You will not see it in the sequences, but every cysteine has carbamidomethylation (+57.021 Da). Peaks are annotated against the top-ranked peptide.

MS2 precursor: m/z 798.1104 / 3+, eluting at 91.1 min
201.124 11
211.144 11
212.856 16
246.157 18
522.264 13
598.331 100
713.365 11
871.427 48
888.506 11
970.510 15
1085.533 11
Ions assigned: y6 = 598.331 | y7 +D = 713.365 | y9 +SA = 871.427 | y10 +V = 970.510 | y11 +D = 1085.533 | internal-LS = 201.124 | internal-PL = 211.144
Peptide: KKPLEVLSLADLDVSADPSAAPR - uncertain, 60% / other - uncertain, 40%

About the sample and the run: Source organism: Microbacterium sp. The sample: strain: Viu2A. Proteolysis was carried out with trypsin. What were the spectra measured on? Q Exactive HF.